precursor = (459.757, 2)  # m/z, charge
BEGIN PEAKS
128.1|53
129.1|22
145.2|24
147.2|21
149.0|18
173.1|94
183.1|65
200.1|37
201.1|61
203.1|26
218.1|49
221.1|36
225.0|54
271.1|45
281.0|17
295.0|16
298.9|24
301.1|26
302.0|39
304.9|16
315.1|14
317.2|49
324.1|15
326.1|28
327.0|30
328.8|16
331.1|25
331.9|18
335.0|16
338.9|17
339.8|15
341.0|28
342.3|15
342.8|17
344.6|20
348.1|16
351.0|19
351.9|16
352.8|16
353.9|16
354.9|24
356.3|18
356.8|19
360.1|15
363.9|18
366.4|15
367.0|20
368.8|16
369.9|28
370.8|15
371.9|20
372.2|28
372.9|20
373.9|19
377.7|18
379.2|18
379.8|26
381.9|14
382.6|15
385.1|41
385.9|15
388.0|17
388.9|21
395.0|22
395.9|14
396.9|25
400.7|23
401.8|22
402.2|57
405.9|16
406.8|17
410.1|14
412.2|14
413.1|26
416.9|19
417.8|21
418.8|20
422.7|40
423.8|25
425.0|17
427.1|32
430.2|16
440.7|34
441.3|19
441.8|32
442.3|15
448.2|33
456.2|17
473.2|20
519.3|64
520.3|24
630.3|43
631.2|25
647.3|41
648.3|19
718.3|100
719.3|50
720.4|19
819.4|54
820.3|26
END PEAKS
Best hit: VTAQAMVAK (0.99)
Elemental formula: C39H71N11O12S
Bonds covered: 8 of 8
Taxon: Trichodesmium erythraeum
Residues the ladder does not order: none
Labelled peaks: 147.2 = y1; 173.1 = a2; 183.1 = b2-H2O; 200.1 = y2-H2O; 201.1 = b2; 218.1 = y2; 317.2 = y3; 448.2 = y4; 519.3 = y5; 520.3 = y5 M+1; 647.3 = y6; 648.3 = y6 M+1; 718.3 = y7; 719.3 = y7 M+1; 819.4 = y8; 820.3 = y8 M+1

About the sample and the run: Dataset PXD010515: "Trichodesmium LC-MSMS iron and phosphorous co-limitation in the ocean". Source species: Trichodesmium erythraeum IMS101. Proteins were proteolysed with trypsin. Mass spectrometer: Orbitrap Fusion. Fragment tolerance: 0.5 m/z.